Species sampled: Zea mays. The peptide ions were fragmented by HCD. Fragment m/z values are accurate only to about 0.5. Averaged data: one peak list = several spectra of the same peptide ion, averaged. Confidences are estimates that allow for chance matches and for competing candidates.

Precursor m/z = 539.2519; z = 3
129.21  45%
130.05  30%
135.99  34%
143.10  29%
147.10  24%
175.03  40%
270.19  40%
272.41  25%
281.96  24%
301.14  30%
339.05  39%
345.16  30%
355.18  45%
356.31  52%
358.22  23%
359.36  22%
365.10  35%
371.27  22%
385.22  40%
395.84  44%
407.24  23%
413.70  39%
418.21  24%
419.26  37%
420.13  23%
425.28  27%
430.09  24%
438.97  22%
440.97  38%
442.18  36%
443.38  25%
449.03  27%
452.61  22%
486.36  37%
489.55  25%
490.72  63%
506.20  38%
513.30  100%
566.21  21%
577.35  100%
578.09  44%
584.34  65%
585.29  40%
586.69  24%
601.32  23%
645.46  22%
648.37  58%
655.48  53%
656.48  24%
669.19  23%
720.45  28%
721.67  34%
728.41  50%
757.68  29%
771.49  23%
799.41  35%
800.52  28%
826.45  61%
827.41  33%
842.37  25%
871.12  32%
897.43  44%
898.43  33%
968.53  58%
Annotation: 175.03 is y(1) +R | 419.26 is y(3) +PM(ox) | 506.20 is y(4) +S | 577.35 is y(5) +A | 648.37 is y(6) +A | 395.84 is y(8)++ +AA | 452.61 is y(10)++ +GG | 270.19 is b(2) +RL | 584.34 is b(4) +S(ph)F | 385.22 is b(6)++ +QG | 826.45 is b(7) +G | 413.70 is b(7)++ | 897.43 is b(8) +A | 968.53 is b(9) +A | 721.67 is b(14)++ | 486.36 is b(4)-H3PO4 | 566.21 is b(4)-H2O | 728.41 is b(7)-H3PO4 | 129.21 is a(1) | 827.41 is b(7) isotope | 898.43 is b(8) isotope
Rank 1: RLS(ph)FQGGAAAASPM(ox)R (99%)
Molecular formula: C64H107N22O23PS; Theoretical neutral mass: 1614.7338 Da; Order not shown by the fragments: R1-L2, S3-F4, P13-M14